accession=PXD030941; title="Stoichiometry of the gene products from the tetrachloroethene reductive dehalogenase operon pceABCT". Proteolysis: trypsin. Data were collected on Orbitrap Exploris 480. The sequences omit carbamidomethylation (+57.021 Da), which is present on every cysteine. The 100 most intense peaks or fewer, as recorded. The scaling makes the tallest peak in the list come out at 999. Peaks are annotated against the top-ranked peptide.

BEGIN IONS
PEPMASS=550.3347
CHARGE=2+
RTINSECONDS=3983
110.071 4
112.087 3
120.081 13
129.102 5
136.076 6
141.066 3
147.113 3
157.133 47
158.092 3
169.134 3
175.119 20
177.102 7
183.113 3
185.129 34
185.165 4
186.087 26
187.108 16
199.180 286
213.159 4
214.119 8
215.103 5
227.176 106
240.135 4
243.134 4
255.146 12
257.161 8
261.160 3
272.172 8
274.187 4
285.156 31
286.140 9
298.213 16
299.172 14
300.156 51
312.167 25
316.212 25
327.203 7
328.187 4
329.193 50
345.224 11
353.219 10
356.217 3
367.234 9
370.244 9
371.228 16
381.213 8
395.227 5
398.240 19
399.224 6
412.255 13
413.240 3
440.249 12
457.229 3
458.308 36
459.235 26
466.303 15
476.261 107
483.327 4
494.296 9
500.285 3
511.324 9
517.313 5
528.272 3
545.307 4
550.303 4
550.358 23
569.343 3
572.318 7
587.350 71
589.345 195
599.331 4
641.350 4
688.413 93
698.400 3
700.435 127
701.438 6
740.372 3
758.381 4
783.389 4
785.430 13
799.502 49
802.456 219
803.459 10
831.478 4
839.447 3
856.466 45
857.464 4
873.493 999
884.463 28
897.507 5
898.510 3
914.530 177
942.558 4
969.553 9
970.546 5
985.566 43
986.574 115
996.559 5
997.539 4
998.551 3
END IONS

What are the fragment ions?
  112.087 Imm-R-NH3
  120.081 Imm-F
  157.133 int IA-CO
  158.092 y1-NH3
  175.119 y1
  185.129 int IA
  185.165 int VL-CO
  186.087 int AN
  199.180 a2
  213.159 int VL
  214.119 int NV
  227.176 b2
  255.146 y2-NH3
  261.160 int LF
  272.172 y2
  285.156 int ANV
  298.213 b3
  299.172 int IAN
  312.167 y3-NH3
  327.203 int NVL
  329.193 y3
  395.227 b4-NH3
  398.240 int IANV
  412.255 b4
  459.235 y4-NH3
  476.261 y4
  483.327 a5
  494.296 b5-NH3
  511.324 b5
  572.318 y5-NH3
  589.345 y5
  688.413 y6
  785.430 y7-NH3
  802.456 y7
  803.459 y7 13C
  856.466 y8-NH3
  857.464 y8-NH3 13C
  873.493 y8
  969.553 y9-NH3
  986.574 y9

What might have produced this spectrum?
LIANVLFGPR
Probability correct: 99%
Alternatives: none close

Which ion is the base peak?
Identity of m/z 873.493: y8 - the last 8 residues (ANVLFGPR), charge 1+.